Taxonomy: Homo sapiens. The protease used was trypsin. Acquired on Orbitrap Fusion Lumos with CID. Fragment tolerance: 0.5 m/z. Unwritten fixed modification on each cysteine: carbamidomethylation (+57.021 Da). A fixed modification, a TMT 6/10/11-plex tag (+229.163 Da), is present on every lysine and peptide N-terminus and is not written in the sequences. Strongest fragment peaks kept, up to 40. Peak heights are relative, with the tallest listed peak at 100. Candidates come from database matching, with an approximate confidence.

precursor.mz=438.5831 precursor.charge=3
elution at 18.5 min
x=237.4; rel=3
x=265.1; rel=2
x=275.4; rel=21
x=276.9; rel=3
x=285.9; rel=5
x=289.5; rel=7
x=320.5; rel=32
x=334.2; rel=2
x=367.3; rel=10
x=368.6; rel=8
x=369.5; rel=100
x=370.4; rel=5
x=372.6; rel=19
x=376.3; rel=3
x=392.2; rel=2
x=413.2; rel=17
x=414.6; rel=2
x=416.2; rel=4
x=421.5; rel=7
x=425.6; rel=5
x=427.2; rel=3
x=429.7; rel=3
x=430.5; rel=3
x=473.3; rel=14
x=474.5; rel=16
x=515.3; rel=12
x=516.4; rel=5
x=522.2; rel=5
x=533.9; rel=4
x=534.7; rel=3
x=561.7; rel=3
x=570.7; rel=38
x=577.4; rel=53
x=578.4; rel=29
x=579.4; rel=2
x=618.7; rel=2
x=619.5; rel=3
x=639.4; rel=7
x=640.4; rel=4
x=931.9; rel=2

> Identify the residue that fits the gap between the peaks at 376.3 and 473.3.
Taking the difference yields 97.0, in agreement with proline (P), residue mass 97.1.

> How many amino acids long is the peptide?
Length: 7 residues.

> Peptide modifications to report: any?
Yes, specifically phosphorylation on S5.

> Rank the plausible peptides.
HPLPS[Phospho]PK
Est. probability: 99%

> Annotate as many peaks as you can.
376.3 y1 +K
473.3 y2 +P
369.5 y4^2 +PS[Phospho]
474.5 y6^2 +PL
367.3 b1 +H
577.4 b3 +PL
639.4 y4-98
372.6 b5-98^2
320.5 y4-98^2 or y3^2